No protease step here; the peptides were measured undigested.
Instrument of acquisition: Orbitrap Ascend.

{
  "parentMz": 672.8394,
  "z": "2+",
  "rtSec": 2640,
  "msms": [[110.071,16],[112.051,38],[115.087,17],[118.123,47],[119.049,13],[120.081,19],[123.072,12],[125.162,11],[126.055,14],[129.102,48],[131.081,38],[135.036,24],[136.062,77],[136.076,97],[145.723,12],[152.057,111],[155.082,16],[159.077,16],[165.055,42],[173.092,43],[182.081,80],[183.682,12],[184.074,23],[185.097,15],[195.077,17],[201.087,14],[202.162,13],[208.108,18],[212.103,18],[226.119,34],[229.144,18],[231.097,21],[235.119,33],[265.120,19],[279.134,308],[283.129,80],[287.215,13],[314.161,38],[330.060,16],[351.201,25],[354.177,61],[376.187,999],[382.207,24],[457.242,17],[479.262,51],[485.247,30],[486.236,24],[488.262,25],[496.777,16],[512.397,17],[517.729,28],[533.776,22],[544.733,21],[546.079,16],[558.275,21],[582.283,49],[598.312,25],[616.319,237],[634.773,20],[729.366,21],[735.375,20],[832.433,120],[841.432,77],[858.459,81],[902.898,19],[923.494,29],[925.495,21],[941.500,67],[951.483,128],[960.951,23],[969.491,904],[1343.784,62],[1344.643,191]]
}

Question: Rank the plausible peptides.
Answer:
- HPPGVQPQQPPY, probability 99%

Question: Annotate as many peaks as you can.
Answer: immonium H = 110.071 | immonium Y = 136.076 | internal PG = 155.082 | y1 = 182.081 | internal QP = 226.119 | b2 = 235.119 | y2 = 279.134 | b3-H2O = 314.161 | internal PPGV = 351.201 | internal QPQ = 354.177 | y3 = 376.187 | internal PGVQ = 382.207 | internal PPGVQ = 479.262 | b9++ = 485.247 | y4-H2O = 486.236 | b5 = 488.262 | b10++ = 533.776 | b6-H2O = 598.312 | b6 = 616.319 | b8 = 841.432 | a9 = 941.500 | b9-H2O = 951.483 | b9 = 969.491

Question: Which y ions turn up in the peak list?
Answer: y1, y2 and y3.

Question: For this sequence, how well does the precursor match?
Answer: That is an error of +1.5 ppm, since the calculated m/z is 672.8384.

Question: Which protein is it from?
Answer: Protein TFG (TFG, Q92734), residues 218 to 229.

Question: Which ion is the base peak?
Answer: Ion y3 is the peak at m/z 376.187: the last 3 residues (PPY), charge 1+.